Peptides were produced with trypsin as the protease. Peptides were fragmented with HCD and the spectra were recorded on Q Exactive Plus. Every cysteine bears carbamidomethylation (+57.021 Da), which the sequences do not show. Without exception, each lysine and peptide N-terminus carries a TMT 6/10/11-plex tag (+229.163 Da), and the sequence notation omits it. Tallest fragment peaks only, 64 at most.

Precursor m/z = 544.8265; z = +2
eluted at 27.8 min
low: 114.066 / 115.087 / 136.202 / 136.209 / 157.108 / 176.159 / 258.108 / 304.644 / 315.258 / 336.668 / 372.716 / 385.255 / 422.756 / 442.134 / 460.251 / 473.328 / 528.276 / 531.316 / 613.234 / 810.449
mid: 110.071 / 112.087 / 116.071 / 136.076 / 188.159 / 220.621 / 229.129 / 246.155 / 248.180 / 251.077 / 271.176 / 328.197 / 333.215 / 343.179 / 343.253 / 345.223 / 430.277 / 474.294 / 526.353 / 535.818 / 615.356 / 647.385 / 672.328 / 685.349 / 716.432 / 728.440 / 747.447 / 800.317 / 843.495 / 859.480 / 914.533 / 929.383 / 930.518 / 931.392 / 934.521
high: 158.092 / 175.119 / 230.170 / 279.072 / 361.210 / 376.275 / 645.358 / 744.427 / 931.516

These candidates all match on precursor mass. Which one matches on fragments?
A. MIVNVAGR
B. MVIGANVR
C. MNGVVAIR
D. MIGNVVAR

D, which is MIGNVVAR. Match counts for b and y ions: 6 for A, 4 for B, 4 for C and 12 for D.

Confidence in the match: 99%
Fragment assignments: 175.119 (y1), 230.170 (tag ion), 744.427 (b5), 645.358 (b4), 361.210 (b1), 158.092 (y1-NH3), 728.440 (y7), 229.129 (y2-NH3), 843.495 (b6), 615.356 (y6), 333.215 (a1), 474.294 (b2), 914.533 (b7), 716.432 (a5), 328.197 (y3-NH3), 345.223 (y3), 112.087 (immonium R-NH3), 246.155 (y2), 535.818 (prec-H2O^2+), 157.108 (y1-H2O), 531.316 (b3)